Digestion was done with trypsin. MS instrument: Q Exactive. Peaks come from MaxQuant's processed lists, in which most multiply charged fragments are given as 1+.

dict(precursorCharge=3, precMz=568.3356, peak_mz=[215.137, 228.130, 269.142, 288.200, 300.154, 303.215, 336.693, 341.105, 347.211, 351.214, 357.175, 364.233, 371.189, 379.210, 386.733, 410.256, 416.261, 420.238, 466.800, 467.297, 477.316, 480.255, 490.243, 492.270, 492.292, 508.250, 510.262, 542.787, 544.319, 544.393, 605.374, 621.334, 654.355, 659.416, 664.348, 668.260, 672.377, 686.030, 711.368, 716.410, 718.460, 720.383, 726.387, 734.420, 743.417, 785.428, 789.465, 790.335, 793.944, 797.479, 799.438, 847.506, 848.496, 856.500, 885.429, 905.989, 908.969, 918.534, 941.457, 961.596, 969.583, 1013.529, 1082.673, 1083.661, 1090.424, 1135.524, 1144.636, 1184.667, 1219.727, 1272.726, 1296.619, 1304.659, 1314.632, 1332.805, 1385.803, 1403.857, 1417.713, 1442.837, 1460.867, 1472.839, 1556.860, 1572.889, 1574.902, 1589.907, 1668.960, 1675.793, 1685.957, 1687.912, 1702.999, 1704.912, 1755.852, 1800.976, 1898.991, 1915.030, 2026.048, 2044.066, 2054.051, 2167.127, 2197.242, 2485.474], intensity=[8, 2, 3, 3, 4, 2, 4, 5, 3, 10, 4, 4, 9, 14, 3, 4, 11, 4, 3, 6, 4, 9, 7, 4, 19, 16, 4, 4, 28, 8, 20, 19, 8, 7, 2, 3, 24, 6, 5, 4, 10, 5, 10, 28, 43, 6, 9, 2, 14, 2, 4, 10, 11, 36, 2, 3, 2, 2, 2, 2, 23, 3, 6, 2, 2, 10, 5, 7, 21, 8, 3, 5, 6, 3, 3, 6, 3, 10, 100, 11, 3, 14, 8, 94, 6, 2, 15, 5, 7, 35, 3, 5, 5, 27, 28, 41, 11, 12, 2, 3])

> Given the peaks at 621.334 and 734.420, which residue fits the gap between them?
The two peaks differ by 113.086; this matches leucine or isoleucine (L/I), residue mass 113.084.

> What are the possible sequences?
{"LEGALHLLLAQQQLR": "almost certain, 99%"}

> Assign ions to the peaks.
mz,ion
288.200,y2
416.261,y3
544.319,y4
672.377,y5
336.693,y5^2
743.417,y6
856.500,y7
969.583,y8
1082.673,y9
1219.727,y10
1332.805,y11
1403.857,y12
1460.867,y13
1589.907,y14
300.154,b3
371.189,b4
621.334,b6
734.420,b7
847.506,b8
726.387,y6-NH3
420.238,y7-NH3^2
1572.889,y14-NH3
716.410,b7-H2O
215.137,a2
1702.999,p
364.233,internal LHL
379.210,internal GALH
477.316,internal LHLL

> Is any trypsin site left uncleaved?
Missed sites: 0.